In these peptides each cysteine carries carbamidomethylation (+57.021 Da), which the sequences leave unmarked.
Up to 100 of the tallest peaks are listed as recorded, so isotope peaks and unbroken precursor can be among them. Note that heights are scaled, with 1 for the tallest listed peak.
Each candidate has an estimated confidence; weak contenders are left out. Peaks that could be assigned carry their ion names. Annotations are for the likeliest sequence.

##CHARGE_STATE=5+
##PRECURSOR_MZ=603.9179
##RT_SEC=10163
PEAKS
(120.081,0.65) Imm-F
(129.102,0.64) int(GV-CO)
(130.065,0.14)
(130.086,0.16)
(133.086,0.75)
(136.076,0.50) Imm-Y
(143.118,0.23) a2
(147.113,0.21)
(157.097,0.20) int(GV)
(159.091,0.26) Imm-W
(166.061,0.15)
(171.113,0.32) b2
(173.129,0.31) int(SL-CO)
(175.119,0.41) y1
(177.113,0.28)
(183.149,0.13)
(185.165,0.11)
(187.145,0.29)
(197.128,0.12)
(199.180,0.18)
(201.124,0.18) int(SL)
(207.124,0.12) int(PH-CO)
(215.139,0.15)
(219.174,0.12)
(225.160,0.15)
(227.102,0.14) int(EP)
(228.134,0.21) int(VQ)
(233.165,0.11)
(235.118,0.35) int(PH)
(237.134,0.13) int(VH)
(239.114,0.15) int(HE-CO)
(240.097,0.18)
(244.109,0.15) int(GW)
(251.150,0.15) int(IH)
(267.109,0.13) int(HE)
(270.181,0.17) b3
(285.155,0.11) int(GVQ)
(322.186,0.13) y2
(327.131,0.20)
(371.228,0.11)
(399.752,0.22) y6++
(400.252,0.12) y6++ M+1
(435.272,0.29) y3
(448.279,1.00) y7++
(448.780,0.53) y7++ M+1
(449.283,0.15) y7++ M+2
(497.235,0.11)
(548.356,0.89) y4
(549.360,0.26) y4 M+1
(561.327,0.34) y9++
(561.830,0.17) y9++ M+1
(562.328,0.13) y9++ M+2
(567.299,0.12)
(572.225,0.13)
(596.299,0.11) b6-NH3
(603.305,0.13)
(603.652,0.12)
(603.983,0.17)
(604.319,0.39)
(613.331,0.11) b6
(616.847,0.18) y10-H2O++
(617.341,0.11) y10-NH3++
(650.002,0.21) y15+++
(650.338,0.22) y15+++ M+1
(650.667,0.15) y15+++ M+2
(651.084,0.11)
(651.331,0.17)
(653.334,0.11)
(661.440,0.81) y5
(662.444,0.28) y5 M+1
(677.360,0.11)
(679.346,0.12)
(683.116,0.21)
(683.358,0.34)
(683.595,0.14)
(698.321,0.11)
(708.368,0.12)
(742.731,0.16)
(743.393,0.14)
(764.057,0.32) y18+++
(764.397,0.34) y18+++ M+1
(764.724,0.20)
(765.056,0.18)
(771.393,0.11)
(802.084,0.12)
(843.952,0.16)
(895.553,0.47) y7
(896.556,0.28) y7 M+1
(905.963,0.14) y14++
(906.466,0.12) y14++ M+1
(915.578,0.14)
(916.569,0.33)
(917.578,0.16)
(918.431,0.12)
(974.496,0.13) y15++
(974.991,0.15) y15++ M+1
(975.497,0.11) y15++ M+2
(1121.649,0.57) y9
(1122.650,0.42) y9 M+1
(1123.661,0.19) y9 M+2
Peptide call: LGVQQSLGWVHYM[Oxidation]IHEPEPHILLFR - 0.99
Mods: oxidation on M13
Theoretical neutral mass: 3014.5589 Da
Share of listed intensity explained: 65%
Protein's organism: Homo sapiens
Precursor neutral mass: 3014.553 Da
Order not shown by the fragments: L1-G2, Q4-S6, G8-V10, Y12-E16, P17-E18

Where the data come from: The sample material stems from Homo sapiens. Peptides were generated by digestion with trypsin. Frag. method: HCD.